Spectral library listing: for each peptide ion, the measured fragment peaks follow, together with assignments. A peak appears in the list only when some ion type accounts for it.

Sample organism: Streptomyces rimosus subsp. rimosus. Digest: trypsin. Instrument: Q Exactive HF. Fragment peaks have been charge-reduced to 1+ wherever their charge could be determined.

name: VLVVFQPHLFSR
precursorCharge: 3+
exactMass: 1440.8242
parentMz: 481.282
mzs: [101.072,110.072,112.087,120.081,158.093,171.150,175.119,185.165,199.145,213.160,219.150,235.119,247.145,276.135,312.228,346.214,375.203,409.221,433.737,516.271,522.304,659.364,739.389,756.416,867.447,884.473,1031.544,1130.611]
intensities: [13,14,2,30,2,18,13,54,14,30,6,7,4,11,3,1,2,7,5,4,8,18,2,100,6,8,21,7]
assignment: ["imm Q","imm H","imm R-NH3","imm F","y1-NH3","int VV-CO","y1","a2","int VV","b2","int VF-CO","int PH","int VF","int FQ","b3","int VVF","int VFQ","y3","y7-H2O^2","y8^2","y4","y5","y6-NH3","y6","y7-NH3","y7","y8","y9"]
Estimated probability: 0.99

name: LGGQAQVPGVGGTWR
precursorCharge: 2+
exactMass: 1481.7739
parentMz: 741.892
mzs: [143.118,159.092,171.113,175.119,186.087,200.103,228.134,243.109,257.125,299.172,311.172,314.146,328.199,339.166,356.194,382.209,399.236,427.230,519.264,538.261,555.290,576.290,626.366,636.347,654.357,732.377,811.419,812.409,829.433,928.501,1038.546,1039.540,1056.559,1127.596,1482.792]
intensities: [4,1,5,6,3,3,2,6,1,2,2,6,1,1,6,4,2,4,2,4,4,6,1,1,4,4,1,4,100,18,1,3,13,12,9]
assignment: ["a2","imm W","b2","y1","int GQ","int QA","b3","int GGQ","int GQA","int AQV","int PGVG","int GGQA","a4","b4-NH3","b4","int QVPG","a5","b5","y4","b6-NH3","b6","y5","a7","b7-H2O","b7","y7","y8-H2O","y8-NH3","y8","y9","y10-H2O","y10-NH3","y10","y11","p"]
Estimated probability: 0.99

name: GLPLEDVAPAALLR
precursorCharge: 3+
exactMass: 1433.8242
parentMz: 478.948
mzs: [102.055,112.087,141.102,143.118,157.134,158.092,169.098,171.113,175.120,183.150,185.129,199.180,211.145,215.139,225.123,227.176,240.135,243.135,245.078,268.166,271.177,288.204,340.187,353.221,358.161,401.288,455.214,472.325,543.363,554.283,597.323,623.389,625.319,640.416,711.449,810.526,1054.587]
intensities: [4,1,9,33,2,2,9,8,18,18,3,4,10,3,1,1,7,2,2,2,3,4,10,3,3,5,34,25,34,12,1,2,8,100,7,3,5]
assignment: ["imm E","imm R-NH3","int AP-CO","a2","int AL-CO","y1-NH3","int AP","b2","y1","int LP-CO","int AL","int LL-CO","int LP","int LE-CO","int LE-H2O","int LL","int APA","int LE","int ED","b3","y2-NH3","y2","int PLE","int PAAL","int LED","y3","int PLED","y4","y5","int PLEDV","a6","y6-NH3","b6","y6","y7","y8","y10"]
Estimated probability: 0.99

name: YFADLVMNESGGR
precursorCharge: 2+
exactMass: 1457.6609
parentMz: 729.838
mzs: [120.081,136.076,158.093,159.077,175.119,185.165,187.072,201.124,213.160,217.082,219.113,229.119,244.094,283.145,300.156,311.140,334.141,376.194,382.175,399.227,447.224,497.204,505.236,602.257,619.280,733.296,750.321,849.390,962.475,1077.502,1148.539,1295.605]
intensities: [44,85,6,5,34,14,8,6,10,6,6,6,6,100,13,40,18,17,5,5,7,14,7,5,26,5,81,70,42,40,73,8]
assignment: ["imm F","imm Y","y1-NH3","int AD-CO","y1","int LV-CO","int AD","int DL-CO","int LV","int ES","int FA","int DL","int NE","a2","int ADL","b2","int FAD","y4","b3","int ADLV","int FADL","b4","y5","y6-NH3","y6","y7-NH3","y7","y8","y9","y10","y11","y12"]
Estimated probability: 0.99

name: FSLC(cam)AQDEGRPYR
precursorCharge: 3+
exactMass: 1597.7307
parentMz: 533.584
mzs: [112.087,120.081,133.044,136.076,158.093,175.120,207.113,235.108,418.210,435.238,617.773,648.359,777.404,875.404,1003.467,1020.489,1091.519,1251.556,1364.640,1433.655,1451.672]
intensities: [5,100,9,25,12,62,26,14,3,9,4,16,44,5,3,12,40,94,62,7,67]
assignment: ["imm R-NH3","imm F","imm C(cam)","imm Y","y1-NH3","y1","a2","b2","y3-NH3","y3","y10-NH3^2","y5","y6","y7-NH3","y8-NH3","y8","y9","y10","y11","y12-H2O","y12"]
Estimated probability: 0.99

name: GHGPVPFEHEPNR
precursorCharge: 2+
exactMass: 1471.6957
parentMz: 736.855
mzs: [110.072,120.082,155.082,167.094,169.133,175.119,195.088,197.129,234.100,252.110,254.150,369.186,374.171,386.215,420.235,448.231,639.815,652.319,692.347,708.346,781.362,958.450,1025.482,1221.601,1261.609,1278.625]
intensities: [9,3,6,11,2,25,47,3,2,16,3,2,1,22,4,15,8,11,3,3,5,2,100,21,3,38]
assignment: ["imm H","imm F","int GP","a2","int PV-CO","y1","b2","int PV","b3-H2O","b3","int GPV","y3-NH3","int PFE","y3","a5","b5","y11^2","y5","b7","y12^2","y6","b9","y8","y10","y11-NH3","y11"]
Estimated probability: 0.99